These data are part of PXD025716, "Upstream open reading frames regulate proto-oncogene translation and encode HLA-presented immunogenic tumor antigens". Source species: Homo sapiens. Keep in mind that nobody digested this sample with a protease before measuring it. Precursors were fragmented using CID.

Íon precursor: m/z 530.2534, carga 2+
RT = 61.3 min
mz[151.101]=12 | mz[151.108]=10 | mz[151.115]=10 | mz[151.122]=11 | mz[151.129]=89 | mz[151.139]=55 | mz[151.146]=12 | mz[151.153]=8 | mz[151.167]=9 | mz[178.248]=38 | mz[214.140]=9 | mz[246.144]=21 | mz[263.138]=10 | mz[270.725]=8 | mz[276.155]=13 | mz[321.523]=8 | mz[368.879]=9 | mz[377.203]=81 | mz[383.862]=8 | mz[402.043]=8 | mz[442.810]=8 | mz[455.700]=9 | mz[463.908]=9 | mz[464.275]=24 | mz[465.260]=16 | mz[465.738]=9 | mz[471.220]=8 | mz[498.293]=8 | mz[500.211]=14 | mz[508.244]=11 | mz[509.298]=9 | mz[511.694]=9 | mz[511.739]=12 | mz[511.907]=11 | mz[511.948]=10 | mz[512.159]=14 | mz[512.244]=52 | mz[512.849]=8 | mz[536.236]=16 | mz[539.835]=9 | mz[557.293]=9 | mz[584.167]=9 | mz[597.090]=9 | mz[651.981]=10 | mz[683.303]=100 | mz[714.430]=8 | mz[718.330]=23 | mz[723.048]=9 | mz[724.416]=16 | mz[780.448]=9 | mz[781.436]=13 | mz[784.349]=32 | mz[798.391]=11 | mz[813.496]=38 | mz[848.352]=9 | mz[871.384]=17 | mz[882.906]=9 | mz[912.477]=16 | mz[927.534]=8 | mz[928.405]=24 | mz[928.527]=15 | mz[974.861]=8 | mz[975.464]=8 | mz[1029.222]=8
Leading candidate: SPTSYFTSGL [firm, 99%]
Modifications: none
Formula: C48H70N10O17
Share of listed intensity explained: 27%
Bond coverage: 5 of 9
Organism: Homo sapiens
Measured neutral mass: 1058.492 Da
Assignments: y3 = 276.155, y4 = 377.203, a5 = 508.244, b5 = 536.236, b6 = 683.303, b7 = 784.349, b8 = 871.384, b9 = 928.405